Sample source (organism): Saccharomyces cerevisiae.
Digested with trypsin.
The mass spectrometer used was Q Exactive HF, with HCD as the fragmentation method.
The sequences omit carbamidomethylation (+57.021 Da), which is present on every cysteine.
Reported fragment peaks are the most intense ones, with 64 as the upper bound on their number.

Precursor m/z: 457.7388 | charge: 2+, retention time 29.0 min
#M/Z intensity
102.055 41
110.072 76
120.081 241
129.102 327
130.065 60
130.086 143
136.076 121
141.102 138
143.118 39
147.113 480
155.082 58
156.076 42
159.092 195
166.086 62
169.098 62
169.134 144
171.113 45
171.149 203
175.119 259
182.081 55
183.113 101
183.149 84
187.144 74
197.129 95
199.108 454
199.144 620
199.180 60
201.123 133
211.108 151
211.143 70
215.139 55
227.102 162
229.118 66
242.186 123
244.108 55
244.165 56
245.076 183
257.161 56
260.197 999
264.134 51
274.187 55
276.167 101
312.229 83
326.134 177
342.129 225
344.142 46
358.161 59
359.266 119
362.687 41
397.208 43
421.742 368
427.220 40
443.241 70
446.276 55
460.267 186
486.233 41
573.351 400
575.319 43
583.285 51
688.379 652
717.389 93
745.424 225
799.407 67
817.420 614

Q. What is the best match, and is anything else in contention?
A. PEDIWVR
Probability correct: 99%

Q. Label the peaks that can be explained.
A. 175.119 -> y1; 274.187 -> y2; 460.267 -> y3; 573.351 -> y4; 688.379 -> y5; 817.420 -> y6; 227.102 -> b2; 342.129 -> b3; 257.161 -> y2-NH3; 443.241 -> y3-NH3; 799.407 -> y6-H2O; 199.108 -> a2; 358.161 -> int. EDI; 102.055 -> Imm-E; 159.092 -> Imm-W

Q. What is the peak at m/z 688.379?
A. The ion y5 accounts for m/z 688.379: the last 5 residues (DIWVR), charge 1+.

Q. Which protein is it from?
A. Large ribosomal subunit protein uL10 (RPP0, P05317), residues 116 to 122.

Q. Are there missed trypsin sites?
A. Count: 0.

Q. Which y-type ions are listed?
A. y1, y2, y3, y4, y5 and y6.